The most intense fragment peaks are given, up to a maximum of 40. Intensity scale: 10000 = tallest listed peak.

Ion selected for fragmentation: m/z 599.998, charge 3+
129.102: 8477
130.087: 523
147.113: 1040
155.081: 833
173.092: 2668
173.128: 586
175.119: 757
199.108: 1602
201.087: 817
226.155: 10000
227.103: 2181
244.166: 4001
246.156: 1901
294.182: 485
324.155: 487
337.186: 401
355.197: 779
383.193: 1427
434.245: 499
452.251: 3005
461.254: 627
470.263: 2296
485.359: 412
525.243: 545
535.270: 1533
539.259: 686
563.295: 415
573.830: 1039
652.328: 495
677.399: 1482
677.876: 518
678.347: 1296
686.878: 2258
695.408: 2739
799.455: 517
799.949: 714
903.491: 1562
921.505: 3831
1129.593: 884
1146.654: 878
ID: AEPKPEPKPEPKPEPK - 98%
Modified residues: none; Calculated mass: 1796.9672 Da; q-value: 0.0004; Organism: Mycolicibacterium smegmatis; Measured neutral mass: 1796.972 Da; Stretches of unproven order: A1-E2, P3-K4, P5-E6, P7-K8, P9-E10, P11-K12, P13-E14
Fragment ions: 226.155 y2-H2O, 129.102 y1-H2O, 244.166 y2, 921.505 y8, 452.251 y4-H2O, 695.408 y6, 173.092 a2, 470.263 y4, 686.878 y12^2, 227.103 int EP, 199.108 int EP-CO, 903.491 y8-H2O, 677.399 y6-H2O, 678.347 int PEPKPE, 147.113 y1, 573.830 y10^2, 1146.654 y10, 201.087 b2, 355.197 y3-H2O, 799.949 y14^2+i, 461.254 y8^2, 130.087 y1-NH3, 677.876 y12-H2O^2, 799.455 y14^2, 652.328 b6, 324.155 int PEP

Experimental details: Sample origin: Mycolicibacterium smegmatis MC2 155. The sample: strain: MC2155; treatment: anti-FLAG co-immunoprecipitation. Enzyme: trypsin. Tandem mass spectra were obtained on Q Exactive.